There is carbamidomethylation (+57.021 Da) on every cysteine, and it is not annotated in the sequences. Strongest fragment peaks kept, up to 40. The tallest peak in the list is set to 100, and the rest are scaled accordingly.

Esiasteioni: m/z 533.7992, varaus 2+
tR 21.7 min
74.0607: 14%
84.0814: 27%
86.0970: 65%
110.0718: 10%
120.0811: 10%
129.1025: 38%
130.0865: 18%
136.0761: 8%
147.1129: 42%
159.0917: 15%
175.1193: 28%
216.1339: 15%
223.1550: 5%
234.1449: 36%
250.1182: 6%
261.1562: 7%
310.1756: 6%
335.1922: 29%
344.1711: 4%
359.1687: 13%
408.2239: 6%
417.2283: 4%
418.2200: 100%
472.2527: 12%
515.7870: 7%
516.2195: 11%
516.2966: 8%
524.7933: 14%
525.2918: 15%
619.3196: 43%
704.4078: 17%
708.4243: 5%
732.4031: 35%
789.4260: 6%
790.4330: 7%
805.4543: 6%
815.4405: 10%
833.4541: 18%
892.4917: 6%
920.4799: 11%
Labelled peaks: y1 +K = 147.1129, y2 +S = 234.1449, y3 +T = 335.1922, y6 +LFI = 708.4243, b3 +RSD = 359.1687, b4 +L = 472.2527, b5 +F = 619.3196, b6 +I = 732.4031, b7 +T = 833.4541, b7^2+ = 417.2283, b8 +S = 920.4799, y1-H2O = 129.1025, y1-NH3 = 130.0865, y2-H2O = 216.1339, y7-H2O = 805.4543, b7-H2O = 815.4405, b7-H2O^2+ = 408.2239, a6 = 704.4078, a8 = 892.4917, p-H2O^2+ = 524.7933, p-NH3^2+ = 525.2918, Imm-T = 74.0607, Imm-K-NH3 = 84.0814, Imm-L/I = 86.0970, Imm-F = 120.0811
Proposed peptides:
- RSDLFITSK, high
Calculated monoisotopic mass: 1065.5819 Da; Error: +1.9 ppm; Intensity explained: 69%; Bonds covered: 6 of 8; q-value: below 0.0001; Protein: NADP-dependent oxidoreductase domain-containing protein (NEZAVI_LOCUS9871, A0A9P0HEW4); Location: 73-81; Protein's organism: Nezara viridula; Order not fixed by the main ion series: R1-D3

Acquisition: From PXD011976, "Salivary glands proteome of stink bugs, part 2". The sample derives from Nezara viridula. Experimental condition: material: salivary glands; sex and stage: mature female; extract: soluble protein extract, trypsin digest. Protease used: trypsin. Acquisition was done on Q Exactive Plus.